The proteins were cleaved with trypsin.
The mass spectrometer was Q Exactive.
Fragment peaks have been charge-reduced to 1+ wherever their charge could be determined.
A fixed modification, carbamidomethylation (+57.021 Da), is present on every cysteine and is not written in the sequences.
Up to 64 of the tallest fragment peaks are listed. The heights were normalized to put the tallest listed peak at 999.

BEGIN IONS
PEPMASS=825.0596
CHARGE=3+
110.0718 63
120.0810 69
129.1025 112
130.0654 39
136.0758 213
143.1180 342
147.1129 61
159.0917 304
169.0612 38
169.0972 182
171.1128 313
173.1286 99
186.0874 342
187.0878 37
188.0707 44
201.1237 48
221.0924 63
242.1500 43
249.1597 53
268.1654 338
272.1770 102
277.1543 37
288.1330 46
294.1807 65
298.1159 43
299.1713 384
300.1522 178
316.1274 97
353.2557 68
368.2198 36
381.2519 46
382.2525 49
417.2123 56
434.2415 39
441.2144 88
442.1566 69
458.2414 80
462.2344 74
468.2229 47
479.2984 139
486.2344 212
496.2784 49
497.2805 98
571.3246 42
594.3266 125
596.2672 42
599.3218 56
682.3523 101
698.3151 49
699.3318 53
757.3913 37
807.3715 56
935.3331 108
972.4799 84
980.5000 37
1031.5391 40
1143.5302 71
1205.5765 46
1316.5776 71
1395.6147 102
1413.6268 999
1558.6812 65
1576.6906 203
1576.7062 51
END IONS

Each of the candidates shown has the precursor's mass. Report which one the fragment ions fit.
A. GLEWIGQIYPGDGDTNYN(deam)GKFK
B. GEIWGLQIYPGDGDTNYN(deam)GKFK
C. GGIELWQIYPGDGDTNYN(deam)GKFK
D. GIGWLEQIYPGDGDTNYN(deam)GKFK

Answer A: GLEWIGQIYPGDGDTNYN(deam)GKFK. Matched fragment ions of the b and y series: 13 for A, 11 for B, 9 for C and 10 for D.

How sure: 0.99
What each peak is: F immonium 120.0810 | y1-H2O 129.1025 | Y immonium 136.0758 | a2 143.1180 | y1 147.1129 | W immonium 159.0917 | b2 171.1128 | int GQ 186.0874 | int QI 242.1500 | y2-NH3 277.1543 | int EW-CO 288.1330 | y2 294.1807 | int IGQ 299.1713 | b3 300.1522 | int EW 316.1274 | int PGDGD 442.1566 | a4 458.2414 | int GQIY 462.2344 | b4-H2O 468.2229 | y4 479.2984 | b4 486.2344 | a5 571.3246 | y5 594.3266 | b5 599.3218 | y13-H2O++ 698.3151 | y6 757.3913 | y8 972.4799 | y20-NH3++ 1143.5302 | y12 1316.5776 | y13-H2O 1395.6147 | y13 1413.6268 | y14-H2O 1558.6812 | y14 1576.6906